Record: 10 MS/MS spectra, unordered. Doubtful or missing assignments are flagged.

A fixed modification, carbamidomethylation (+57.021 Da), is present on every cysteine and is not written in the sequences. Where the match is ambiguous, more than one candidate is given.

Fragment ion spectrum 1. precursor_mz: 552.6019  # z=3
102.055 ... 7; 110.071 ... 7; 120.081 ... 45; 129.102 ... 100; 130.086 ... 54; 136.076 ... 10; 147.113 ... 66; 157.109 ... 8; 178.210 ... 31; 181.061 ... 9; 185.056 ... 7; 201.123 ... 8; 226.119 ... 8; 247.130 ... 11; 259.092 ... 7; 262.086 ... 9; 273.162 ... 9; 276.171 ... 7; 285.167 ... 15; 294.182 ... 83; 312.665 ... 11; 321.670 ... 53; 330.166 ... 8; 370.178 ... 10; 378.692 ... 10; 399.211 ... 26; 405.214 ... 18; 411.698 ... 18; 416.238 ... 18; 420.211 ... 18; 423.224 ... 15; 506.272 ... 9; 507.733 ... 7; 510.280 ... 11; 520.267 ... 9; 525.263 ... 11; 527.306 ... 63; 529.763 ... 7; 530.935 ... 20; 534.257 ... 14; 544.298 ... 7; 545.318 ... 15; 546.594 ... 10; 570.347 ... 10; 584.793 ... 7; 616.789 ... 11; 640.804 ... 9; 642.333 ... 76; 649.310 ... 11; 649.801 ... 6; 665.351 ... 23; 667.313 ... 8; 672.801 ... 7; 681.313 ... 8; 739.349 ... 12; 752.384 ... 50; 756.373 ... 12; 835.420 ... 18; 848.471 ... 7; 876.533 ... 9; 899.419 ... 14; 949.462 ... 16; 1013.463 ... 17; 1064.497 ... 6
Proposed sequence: RQNKN[Deamidated]NM[Oxidation]SLEEFK picked at isotope +1
ID confidence: high
Could also be: -
Peak identities:
Imm-E: 102.055
Imm-F: 120.081
y1-H2O: 129.102
y1-NH3: 130.086
y1: 147.113
int SL: 201.123
int EE: 259.092
int NM[Oxidation]: 262.086
y2-H2O: 276.171
b2: 285.167
y2: 294.182
b5-H2O 2+: 312.665
b5 2+: 321.670
int SLE: 330.166
b6-NH3 2+: 370.178
b6 2+: 378.692
b3: 399.211
y3-H2O: 405.214
y3: 423.224
b4-NH3: 510.280
b4: 527.306
precursor-CH4SO 3+: 530.935
y4-H2O: 534.257
precursor-NH3 3+: 546.594
b10 2+: 616.789
b5: 642.333
y5: 665.351
b11-NH3 2+: 672.801
b11 2+: 681.313
b6-NH3: 739.349
y6: 752.384
b6: 756.373
y7-CH4SO: 835.420
y7: 899.419
y8-CH4SO: 949.462
y8: 1013.463
y9-CH4SO: 1064.497

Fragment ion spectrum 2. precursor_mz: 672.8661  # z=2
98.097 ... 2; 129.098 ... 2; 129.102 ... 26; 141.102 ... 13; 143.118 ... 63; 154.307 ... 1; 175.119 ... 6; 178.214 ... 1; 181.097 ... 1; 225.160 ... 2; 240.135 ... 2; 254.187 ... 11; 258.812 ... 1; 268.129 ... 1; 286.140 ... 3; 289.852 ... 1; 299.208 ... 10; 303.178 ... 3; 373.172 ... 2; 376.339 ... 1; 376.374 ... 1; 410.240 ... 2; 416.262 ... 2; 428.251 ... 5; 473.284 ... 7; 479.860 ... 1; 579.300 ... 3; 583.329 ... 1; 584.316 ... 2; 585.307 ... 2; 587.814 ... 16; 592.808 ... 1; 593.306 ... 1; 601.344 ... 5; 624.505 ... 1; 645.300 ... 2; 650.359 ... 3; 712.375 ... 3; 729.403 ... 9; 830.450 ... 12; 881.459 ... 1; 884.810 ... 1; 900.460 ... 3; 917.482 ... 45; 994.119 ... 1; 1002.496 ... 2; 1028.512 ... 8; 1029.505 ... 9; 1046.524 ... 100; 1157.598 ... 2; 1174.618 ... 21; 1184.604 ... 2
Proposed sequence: not identified

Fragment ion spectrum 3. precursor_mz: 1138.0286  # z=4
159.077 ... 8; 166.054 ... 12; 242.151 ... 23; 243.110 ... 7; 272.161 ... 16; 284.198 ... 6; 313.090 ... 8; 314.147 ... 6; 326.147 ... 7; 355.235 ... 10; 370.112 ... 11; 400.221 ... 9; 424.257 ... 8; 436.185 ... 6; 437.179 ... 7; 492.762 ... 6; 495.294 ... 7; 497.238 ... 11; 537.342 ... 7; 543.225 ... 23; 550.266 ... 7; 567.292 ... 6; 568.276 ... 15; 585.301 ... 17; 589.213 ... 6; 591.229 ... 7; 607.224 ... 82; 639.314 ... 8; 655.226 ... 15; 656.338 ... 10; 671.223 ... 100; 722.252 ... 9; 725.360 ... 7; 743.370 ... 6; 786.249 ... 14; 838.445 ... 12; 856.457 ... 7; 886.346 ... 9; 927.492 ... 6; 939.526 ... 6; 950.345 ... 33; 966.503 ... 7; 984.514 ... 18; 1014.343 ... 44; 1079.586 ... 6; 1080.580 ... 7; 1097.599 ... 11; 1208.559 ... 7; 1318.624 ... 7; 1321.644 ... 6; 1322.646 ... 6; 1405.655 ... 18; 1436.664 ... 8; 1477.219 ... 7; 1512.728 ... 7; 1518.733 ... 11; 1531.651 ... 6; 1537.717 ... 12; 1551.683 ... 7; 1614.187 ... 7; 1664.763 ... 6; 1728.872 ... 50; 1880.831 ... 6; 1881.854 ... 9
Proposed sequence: unidentified

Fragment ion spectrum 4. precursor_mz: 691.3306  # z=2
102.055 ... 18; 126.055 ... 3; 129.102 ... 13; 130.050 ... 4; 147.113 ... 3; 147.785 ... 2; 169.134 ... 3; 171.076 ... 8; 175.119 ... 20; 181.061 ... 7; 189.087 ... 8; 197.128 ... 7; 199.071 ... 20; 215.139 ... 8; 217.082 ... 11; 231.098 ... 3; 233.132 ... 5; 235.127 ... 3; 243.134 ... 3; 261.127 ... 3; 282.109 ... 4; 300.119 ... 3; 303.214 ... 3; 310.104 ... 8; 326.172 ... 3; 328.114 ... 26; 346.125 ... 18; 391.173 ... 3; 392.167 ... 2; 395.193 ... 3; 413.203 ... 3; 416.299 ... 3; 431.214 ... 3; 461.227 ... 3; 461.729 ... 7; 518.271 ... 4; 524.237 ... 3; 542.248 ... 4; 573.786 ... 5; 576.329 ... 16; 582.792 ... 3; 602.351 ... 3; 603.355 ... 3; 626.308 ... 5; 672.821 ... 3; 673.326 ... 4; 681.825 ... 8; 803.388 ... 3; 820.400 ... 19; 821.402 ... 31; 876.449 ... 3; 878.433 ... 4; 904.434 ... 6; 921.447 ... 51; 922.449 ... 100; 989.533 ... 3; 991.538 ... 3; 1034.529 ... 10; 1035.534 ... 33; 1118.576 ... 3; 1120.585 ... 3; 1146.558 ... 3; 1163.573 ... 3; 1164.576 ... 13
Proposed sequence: ESEITEDCLKR picked at isotope +2
ID confidence: very high
Could also be: -
Peak identities:
a1: 102.055
y1: 175.119
a2: 189.087
int IT-H2O: 197.128
b2-H2O: 199.071
int IT: 215.139
b2: 217.082
int TE: 231.098
int EI: 243.134
y2: 303.214
b3-H2O: 328.114
b3: 346.125
y3: 416.299
int SEIT: 431.214
y7 2+: 461.227
y7 2+ isotope: 461.729
b5-H2O: 542.248
y4: 576.329
y6: 820.400
y6 isotope: 821.402
y7: 921.447
y7 isotope: 922.449
y8: 1034.529
y8 isotope: 1035.534
y9: 1163.573
y9 isotope: 1164.576

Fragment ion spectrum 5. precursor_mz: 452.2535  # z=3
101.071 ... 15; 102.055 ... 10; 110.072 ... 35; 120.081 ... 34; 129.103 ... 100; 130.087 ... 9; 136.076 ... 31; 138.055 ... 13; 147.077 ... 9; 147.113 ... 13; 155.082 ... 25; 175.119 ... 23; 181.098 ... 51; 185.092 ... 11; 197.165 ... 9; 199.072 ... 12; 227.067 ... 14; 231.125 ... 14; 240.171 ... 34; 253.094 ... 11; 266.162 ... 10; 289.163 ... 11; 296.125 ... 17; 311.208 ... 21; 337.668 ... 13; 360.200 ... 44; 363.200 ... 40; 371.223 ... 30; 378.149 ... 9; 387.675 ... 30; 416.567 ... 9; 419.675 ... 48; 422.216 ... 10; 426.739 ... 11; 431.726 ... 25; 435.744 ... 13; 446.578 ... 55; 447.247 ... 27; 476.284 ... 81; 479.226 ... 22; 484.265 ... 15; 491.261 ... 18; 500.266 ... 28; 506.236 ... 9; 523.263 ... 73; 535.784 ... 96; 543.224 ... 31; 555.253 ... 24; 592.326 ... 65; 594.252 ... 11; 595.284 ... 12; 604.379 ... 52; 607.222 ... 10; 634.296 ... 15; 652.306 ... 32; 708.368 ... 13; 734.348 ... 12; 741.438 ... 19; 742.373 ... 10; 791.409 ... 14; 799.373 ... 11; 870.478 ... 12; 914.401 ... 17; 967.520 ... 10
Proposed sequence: unassigned

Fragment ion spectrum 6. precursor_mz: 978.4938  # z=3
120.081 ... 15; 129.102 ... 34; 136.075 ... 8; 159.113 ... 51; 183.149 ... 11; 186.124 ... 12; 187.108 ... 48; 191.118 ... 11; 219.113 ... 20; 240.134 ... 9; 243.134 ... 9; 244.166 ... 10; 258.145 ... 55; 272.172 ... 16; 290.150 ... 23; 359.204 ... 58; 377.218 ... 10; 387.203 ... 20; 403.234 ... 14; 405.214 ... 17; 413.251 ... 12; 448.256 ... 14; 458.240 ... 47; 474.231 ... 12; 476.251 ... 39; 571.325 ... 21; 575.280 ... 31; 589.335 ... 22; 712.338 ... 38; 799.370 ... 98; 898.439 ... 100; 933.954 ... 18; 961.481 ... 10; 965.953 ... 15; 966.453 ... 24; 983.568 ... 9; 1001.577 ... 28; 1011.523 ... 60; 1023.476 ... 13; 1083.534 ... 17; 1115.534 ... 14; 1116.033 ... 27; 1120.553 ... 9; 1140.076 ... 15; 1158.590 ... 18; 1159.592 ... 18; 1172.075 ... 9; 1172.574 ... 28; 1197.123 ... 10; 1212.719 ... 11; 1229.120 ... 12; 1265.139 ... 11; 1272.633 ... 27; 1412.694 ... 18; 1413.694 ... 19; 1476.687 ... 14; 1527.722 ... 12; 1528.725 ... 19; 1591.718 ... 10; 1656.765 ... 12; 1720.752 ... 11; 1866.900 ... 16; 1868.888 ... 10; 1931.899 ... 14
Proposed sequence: unknown

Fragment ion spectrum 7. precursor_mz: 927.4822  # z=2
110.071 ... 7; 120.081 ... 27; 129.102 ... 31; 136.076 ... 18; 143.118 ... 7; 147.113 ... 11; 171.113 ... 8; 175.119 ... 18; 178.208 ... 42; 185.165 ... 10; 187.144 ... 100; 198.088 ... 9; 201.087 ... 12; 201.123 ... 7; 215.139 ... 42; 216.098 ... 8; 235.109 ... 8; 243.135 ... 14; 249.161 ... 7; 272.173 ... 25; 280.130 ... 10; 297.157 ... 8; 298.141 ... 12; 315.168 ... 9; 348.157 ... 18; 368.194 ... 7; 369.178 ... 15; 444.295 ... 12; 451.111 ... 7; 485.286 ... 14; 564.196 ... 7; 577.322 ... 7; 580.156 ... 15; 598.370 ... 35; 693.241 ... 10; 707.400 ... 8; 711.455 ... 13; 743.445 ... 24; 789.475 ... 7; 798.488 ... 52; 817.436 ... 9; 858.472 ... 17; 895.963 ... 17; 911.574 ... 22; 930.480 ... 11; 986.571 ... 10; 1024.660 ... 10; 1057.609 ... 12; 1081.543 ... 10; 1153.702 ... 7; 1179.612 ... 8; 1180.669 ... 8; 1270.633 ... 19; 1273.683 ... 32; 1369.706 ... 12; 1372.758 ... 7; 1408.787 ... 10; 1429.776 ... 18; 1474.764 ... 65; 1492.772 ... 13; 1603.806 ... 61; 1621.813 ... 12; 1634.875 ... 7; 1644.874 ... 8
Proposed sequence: [Acetyl]-LEWDDELLSILNVPR
ID confidence: very high
Could also be: -
Peak identities:
y1: 175.119
y2: 272.173
y4: 485.286
y5: 598.370
y6: 711.455
y7: 798.488
y8: 911.574
y9: 1024.660
y10: 1153.702
b11: 1369.706

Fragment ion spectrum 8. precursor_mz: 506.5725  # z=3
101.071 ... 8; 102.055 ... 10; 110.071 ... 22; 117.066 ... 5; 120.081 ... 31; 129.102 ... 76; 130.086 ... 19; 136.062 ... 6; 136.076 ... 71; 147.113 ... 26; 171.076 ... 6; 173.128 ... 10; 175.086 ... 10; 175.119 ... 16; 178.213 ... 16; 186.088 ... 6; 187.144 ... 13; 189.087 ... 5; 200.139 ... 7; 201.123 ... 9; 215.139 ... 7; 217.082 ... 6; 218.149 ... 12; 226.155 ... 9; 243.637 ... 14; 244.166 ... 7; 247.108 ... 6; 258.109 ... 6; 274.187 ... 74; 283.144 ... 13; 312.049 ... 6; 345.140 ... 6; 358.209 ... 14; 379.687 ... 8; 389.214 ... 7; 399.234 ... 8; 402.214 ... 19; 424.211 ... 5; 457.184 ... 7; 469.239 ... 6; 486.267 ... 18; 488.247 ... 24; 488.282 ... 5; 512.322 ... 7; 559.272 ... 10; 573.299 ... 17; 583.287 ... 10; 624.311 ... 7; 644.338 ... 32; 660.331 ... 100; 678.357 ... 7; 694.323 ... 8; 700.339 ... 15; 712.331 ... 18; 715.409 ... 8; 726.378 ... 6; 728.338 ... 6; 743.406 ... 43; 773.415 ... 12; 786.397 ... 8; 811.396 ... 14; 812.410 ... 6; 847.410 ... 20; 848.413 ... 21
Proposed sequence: LTSEQM[Oxidation]VEYW[Oxidation]AK picked at isotope +1
ID confidence: very high
Could also be: -
Peak identities:
Imm-Q: 101.071
Imm-E: 102.055
y1-H2O: 129.102
y1-NH3: 130.086
Imm-Y: 136.076
y1: 147.113
a2: 187.144
y2-H2O: 200.139
y2-NH3: 201.123
b2: 215.139
y2: 218.149
int SEQ: 345.140
y3-H2O: 402.214
b5: 559.272
y4: 583.287
y5-H2O: 694.323
y5: 712.331
y6: 811.396
y6 isotope: 812.410

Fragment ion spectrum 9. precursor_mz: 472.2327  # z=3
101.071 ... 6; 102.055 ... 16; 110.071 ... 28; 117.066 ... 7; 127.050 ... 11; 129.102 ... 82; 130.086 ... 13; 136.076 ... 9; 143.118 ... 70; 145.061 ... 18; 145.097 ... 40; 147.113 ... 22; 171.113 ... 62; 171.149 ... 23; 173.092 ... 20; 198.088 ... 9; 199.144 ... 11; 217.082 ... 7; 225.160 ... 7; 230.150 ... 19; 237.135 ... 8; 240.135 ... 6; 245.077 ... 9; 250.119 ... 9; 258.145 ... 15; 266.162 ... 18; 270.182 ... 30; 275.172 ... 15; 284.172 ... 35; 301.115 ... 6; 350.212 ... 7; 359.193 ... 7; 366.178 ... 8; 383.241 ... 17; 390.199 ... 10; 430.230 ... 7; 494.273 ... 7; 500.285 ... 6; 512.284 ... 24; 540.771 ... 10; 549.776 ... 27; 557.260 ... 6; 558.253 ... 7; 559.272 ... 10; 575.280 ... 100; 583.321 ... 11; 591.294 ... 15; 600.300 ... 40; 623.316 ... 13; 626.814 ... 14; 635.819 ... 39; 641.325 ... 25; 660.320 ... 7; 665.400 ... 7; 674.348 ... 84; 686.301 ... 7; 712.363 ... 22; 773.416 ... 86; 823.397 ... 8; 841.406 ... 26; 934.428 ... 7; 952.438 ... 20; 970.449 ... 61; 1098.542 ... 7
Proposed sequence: [Acetyl]-TATKEEAEEVHK picked at isotope +1
ID confidence: very high
Could also be: -
Peak identities:
Imm-E: 102.055
Imm-H: 110.071
y1-H2O: 129.102
y1-NH3: 130.086
y1: 147.113
y2-H2O: 266.162
y2: 284.172
int TKE: 359.193
int EVH: 366.178
y3: 383.241
int ATKE: 430.230
y4-H2O: 494.273
y4: 512.284
y9-H2O 2+: 540.771
y9 2+: 549.776
y10-H2O 2+: 591.294
y10 2+: 600.300
y5-H2O: 623.316
y11-H2O 2+: 626.814
y11 2+: 635.819
y5: 641.325
y6: 712.363
y7-H2O: 823.397
y7: 841.406
y8-H2O: 952.438
y8: 970.449
y9: 1098.542

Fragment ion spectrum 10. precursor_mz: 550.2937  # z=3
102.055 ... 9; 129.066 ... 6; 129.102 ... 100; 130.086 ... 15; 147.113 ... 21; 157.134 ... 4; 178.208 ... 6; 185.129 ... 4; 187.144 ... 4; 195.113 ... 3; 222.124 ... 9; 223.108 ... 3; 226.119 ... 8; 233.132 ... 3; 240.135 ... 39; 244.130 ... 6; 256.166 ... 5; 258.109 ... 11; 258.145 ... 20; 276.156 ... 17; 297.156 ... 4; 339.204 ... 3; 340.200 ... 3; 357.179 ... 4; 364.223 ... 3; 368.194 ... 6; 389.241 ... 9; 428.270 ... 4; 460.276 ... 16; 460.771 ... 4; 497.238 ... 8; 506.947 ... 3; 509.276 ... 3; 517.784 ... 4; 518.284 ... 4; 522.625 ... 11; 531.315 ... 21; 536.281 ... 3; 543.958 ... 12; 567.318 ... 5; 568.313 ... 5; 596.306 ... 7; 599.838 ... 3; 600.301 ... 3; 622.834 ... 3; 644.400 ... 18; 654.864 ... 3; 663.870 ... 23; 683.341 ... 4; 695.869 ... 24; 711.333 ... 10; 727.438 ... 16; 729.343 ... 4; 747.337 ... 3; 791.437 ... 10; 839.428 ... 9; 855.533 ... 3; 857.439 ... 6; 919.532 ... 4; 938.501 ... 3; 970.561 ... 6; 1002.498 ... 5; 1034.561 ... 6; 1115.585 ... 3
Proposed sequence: EKGAEVDKM[Oxidation]IAAIEK picked at isotope +1
ID confidence: very high
Could also be: -
Peak identities:
a1: 102.055
int GA: 129.066
y1-H2O: 129.102
y1-NH3: 130.086
y1: 147.113
int IA-CO: 157.134
int IA: 185.129
b2-H2O: 240.135
int DK: 244.130
int IAA: 256.166
int GAE: 258.109
b2: 258.145
y2: 276.156
b3-H2O: 297.156
int GAEV: 357.179
b4-H2O: 368.194
y3: 389.241
y4: 460.276
b5-H2O: 497.238
y14 3+: 506.947
y9 2+: 517.784
y9 2+ isotope: 518.284
y5: 531.315
precursor-H2O 3+: 543.958
y10 2+: 567.318
b6-H2O: 596.306
y11-H2O 2+: 622.834
y6: 644.400
y13-CH4SO 2+: 663.870
y13 2+: 695.869
b7-H2O: 711.333
y7-CH4SO: 727.438
b7: 729.343
y7: 791.437
b8-H2O: 839.428
y8-CH4SO: 855.533
b8: 857.439
y8: 919.532
y9-CH4SO: 970.561
y9: 1034.561

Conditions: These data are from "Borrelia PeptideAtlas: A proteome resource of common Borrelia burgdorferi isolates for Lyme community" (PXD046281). The sample comes from Borreliella burgdorferi. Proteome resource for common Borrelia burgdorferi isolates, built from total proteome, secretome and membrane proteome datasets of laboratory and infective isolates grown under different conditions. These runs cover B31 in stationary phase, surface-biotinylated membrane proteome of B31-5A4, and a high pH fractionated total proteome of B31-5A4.